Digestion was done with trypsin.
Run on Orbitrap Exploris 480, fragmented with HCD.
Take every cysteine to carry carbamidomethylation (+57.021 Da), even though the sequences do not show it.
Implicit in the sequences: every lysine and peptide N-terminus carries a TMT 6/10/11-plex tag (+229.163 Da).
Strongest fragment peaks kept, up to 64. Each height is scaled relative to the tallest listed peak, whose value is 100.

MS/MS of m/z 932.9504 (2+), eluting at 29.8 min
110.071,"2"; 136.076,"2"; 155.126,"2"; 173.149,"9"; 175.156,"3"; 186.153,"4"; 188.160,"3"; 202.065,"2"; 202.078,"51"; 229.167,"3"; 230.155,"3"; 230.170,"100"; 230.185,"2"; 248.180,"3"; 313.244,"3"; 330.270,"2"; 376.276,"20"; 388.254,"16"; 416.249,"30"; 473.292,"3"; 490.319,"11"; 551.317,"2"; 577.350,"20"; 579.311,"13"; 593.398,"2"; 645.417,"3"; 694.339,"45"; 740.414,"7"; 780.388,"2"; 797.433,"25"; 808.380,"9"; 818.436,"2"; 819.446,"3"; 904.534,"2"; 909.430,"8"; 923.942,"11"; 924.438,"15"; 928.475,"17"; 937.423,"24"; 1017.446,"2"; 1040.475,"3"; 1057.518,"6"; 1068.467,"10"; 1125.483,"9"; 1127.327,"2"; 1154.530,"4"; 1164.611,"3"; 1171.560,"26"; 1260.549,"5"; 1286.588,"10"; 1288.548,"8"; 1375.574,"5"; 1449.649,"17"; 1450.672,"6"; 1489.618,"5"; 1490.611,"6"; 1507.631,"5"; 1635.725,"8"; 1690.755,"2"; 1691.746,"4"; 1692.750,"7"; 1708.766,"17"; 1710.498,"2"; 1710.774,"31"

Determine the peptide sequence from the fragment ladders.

The precursor ion at m/z 932.9504 carries charge 2+, so its neutral mass is 1863.886 Da.

y ions, from the C-terminus, starting at water plus a proton (19.018):
y1 376.276: +357.258 = K(+229.16)
y2 490.319: +114.043 = N
y3 577.350: +87.031 = S
y4 740.414: +163.064 = Y
y5 797.433: +57.019 = G
y6 928.475: +131.042 = M
y7 1057.518: +129.043 = E
y8 1171.560: +114.042 = N
y9 1286.588: +115.028 = D
y10 1449.649: +163.061 = Y
Step from the final y ion to the whole peptide (MH+): 415.24 = W with the terminal +229.16

b series, reading in from the N-terminus, initial value a proton (1.007):
b1 416.249: +415.242 = W with the terminal +229.16
b2 579.311: +163.062 = Y
b3 694.339: +115.028 = D
b4 808.380: +114.041 = N
b5 937.423: +129.043 = E
b6 1068.467: +131.044 = M
b7 1125.483: +57.016 = G
b8 1288.548: +163.065 = Y
b9 1375.574: +87.026 = S
b10 1489.618: +114.044 = N
What is left from the last b ion to MH+ less water: 357.26 = K(+229.16)

Peptide: WYDNEMGYSNK | calculated mass: 1863.887 Da.

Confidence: 0.99
Ions assigned:
136.076,immonium Y
230.170,cleaved tag
376.276,y1
388.254,a1
416.249,b1
473.292,y2-NH3
490.319,y2
551.317,a2
577.350,y3
579.311,b2
694.339,b3
740.414,y4
780.388,a4
797.433,y5
808.380,b4
909.430,a5
923.942,prec-H2O++
924.438,prec-NH3++
928.475,y6
937.423,b5
1040.475,a6
1057.518,y7
1068.467,b6
1125.483,b7
1154.530,y8-NH3
1171.560,y8
1260.549,a8
1286.588,y9
1288.548,b8
1375.574,b9
1449.649,y10
1489.618,b10
1490.611,b10 isotope